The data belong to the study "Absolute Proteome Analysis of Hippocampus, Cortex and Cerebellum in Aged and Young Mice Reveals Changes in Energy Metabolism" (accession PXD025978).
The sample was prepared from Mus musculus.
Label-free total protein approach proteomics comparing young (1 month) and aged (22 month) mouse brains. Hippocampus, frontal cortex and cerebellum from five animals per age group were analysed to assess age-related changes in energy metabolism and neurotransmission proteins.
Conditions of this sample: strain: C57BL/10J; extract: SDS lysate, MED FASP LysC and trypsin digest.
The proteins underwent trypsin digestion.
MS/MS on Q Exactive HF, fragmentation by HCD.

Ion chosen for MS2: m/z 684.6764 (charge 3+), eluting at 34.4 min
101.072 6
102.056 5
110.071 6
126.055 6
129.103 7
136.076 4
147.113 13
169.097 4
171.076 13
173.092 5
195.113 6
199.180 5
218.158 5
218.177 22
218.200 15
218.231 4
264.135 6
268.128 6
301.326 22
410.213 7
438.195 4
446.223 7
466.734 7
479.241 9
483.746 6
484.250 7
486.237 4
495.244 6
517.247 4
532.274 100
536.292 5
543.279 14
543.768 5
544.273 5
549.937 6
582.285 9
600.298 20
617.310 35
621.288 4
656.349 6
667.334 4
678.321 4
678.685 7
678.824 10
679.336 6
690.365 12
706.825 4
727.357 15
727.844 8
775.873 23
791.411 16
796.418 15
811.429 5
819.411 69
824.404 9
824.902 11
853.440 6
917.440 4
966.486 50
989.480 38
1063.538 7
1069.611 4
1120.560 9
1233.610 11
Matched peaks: 147.11 y1, 446.22 y4, 543.28 y5, 600.30 y6, 796.42 y8, 853.44 y9, 966.49 y10, 483.75 y10^2+, 1063.54 y11, 532.27 y11^2+, 1120.56 y12, 1233.61 y13, 617.31 y13^2+, 536.29 b6, 690.37 b8, 819.41 b9, 410.21 b9^2+, 466.73 b10^2+, 989.48 b11, 495.24 b11^2+, 543.77 b12^2+, 129.10 y1-H2O, 582.29 y6-H2O, 486.24 b11-H2O^2+, 101.07 a2, 791.41 a9, 171.08 int P(ox)G, 195.11 int PP, 268.13 int P(ox)GP, 438.20 int P(ox)GPP(ox)G, 102.06 E immonium, 484.25 y10^2+ iso1, 544.27 b12^2+ iso1
Peptide: AGPRGPPGEP(ox)GPP(ox)GPVGPP(ox)GEK, 0.75